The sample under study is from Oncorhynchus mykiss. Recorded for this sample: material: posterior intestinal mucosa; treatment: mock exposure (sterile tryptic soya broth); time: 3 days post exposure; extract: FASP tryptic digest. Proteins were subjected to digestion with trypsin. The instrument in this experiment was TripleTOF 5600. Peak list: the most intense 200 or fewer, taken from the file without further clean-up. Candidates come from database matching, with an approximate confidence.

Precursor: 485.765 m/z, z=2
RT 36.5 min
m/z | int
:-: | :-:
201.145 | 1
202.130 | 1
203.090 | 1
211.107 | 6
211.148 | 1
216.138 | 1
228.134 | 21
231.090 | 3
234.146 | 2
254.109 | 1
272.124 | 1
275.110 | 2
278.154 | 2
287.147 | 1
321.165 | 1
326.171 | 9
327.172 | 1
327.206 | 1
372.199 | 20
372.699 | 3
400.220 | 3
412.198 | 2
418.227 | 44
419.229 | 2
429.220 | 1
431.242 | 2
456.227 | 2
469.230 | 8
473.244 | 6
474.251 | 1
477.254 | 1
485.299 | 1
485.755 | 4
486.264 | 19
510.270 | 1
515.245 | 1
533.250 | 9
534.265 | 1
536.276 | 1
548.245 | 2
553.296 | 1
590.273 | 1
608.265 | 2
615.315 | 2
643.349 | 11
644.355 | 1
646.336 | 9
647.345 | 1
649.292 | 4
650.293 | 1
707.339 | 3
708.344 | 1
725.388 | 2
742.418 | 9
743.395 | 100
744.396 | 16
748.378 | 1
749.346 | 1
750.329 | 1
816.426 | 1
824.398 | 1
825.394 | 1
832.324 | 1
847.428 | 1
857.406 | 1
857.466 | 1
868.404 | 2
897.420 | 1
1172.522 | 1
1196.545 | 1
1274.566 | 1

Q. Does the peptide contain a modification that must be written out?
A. The answer is no.

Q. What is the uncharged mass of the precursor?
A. Evaluating 2 × (m/z − 1.00728) gives 969.515 Da.

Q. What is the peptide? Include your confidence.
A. {"LNPLDPSSK": 0.99}

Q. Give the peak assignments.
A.
234.15	y2
418.23	y4
533.25	y5
646.34	y6
743.40	y7
372.20	y7 2+
429.22	y8 2+
228.13	b2
553.30	b5
824.40	b8
400.22	y4-H2O
515.25	y5-H2O
725.39	y7-H2O
211.11	b2-NH3
536.28	b5-NH3
477.25	precursor-NH3 2+
272.12	PSS internal
326.17	PLD internal
327.17	PLD internal iso1
372.70	y7 2+ iso1
419.23	y4 iso1
647.35	y6 iso1
744.40	y7 iso1